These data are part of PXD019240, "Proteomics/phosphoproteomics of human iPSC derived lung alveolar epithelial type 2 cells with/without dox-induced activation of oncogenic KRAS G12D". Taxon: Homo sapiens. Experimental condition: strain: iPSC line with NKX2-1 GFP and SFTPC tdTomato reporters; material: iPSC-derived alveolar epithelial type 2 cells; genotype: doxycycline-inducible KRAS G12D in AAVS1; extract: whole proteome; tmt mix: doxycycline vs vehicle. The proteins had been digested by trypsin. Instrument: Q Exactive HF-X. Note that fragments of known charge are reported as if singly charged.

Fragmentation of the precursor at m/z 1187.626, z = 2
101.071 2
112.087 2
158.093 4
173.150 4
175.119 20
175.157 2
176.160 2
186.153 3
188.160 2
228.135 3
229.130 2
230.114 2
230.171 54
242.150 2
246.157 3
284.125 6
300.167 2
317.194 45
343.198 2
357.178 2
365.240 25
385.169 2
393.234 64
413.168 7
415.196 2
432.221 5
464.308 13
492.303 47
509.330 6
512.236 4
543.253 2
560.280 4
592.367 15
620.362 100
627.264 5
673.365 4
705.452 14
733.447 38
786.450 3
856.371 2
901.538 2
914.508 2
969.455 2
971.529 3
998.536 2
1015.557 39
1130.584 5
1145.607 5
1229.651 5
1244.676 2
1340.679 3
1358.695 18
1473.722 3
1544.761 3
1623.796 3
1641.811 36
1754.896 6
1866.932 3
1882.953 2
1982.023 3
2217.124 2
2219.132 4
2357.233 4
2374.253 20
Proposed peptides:
1. [+229.1629]-YVQLPADEVDTQLLQDAAR	0.99
Modifications: a TMT 6/10/11-plex tag on the N-terminus
Molecular formula: C101[13C]4H169N26[15N]O35
Theoretical neutral mass: 2373.2379 Da
Matched intensity: 94%
Bonds covered: 18 of 18
From protein: U6 snRNA-associated Sm-like protein LSm2 (LSM2, Q9Y333)
Protein's organism: Homo sapiens
Neutral mass: 2373.237 Da
Peak labels: 101.071 -> Q immonium, 112.087 -> R-NH3 immonium, 158.093 -> y1-NH3, 175.119 -> y1, 228.135 -> internal VQ, 229.130 -> y2-NH3, 230.114 -> internal TQ, 230.171 -> intact tag, 242.150 -> internal QL, 246.157 -> y2, 284.125 -> internal PAD, 300.167 -> y3-NH3, 317.194 -> y3, 343.198 -> internal TQL, 357.178 -> internal LQD, 365.240 -> a1, 393.234 -> b1, 413.168 -> internal PADE, 415.196 -> y4-NH3, 432.221 -> y4, 464.308 -> a2, 492.303 -> b2, 512.236 -> internal PADEV, 543.253 -> y5-NH3, 560.280 -> y5, 592.367 -> a3, 620.362 -> b3, 627.264 -> internal PADEVD, 673.365 -> y6, 705.452 -> a4, 733.447 -> b4, 786.450 -> y7, 901.538 -> b6, 914.508 -> y8, 1015.557 -> y9, 1130.584 -> y10, 1145.607 -> b8, 1229.651 -> y11, 1244.676 -> b9, 1340.679 -> y12-H2O, 1358.695 -> y12, 1473.722 -> y13, 1544.761 -> y14, 1623.796 -> y15-H2O, 1641.811 -> y15, 1754.896 -> y16, 1882.953 -> y17, 1982.023 -> y18, 2374.253 -> prec